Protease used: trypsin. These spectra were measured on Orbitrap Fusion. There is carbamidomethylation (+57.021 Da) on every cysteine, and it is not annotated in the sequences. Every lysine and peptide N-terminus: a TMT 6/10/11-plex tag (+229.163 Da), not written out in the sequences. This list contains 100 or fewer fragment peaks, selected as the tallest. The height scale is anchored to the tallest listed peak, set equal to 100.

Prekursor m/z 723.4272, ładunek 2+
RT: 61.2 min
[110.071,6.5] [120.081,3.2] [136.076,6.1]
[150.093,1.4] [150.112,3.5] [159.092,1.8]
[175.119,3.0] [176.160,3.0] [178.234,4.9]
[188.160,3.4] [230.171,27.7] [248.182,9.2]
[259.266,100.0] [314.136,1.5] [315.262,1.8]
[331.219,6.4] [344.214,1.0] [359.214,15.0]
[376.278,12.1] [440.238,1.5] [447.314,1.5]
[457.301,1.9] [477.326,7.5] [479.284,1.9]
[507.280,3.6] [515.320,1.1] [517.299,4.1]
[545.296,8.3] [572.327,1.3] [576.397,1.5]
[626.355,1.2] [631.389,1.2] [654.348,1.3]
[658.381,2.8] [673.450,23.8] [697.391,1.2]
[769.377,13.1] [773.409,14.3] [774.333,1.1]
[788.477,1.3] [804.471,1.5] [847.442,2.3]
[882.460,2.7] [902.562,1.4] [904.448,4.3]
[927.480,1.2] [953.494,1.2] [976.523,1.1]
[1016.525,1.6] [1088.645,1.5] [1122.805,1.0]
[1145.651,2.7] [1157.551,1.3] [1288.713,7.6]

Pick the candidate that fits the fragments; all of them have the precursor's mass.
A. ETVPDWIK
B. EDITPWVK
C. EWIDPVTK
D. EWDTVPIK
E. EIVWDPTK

Option: C; peptide: EWIDPVTK.

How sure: high
Labelled peaks: {"230.171": "cleaved tag", "673.450": "y(4)", "359.214": "b(1)", "773.409": "b(4)", "376.278": "y(1)", "545.296": "b(2)", "477.326": "y(2)", "331.219": "a(1)", "517.299": "a(2)", "658.381": "b(3)", "159.092": "imm(W)", "576.397": "y(3)", "788.477": "y(5)"}
Probable co-eluting peptide: GGYFDLAPTDLGENCRR, charge 3, m/z 724.02; its peaks: y(1) 175.119, b(2) 344.214, b(3) 507.280, b(4) 654.348, b(5) 769.377, b(6) 882.460, y(7) 904.448, b(7) 953.494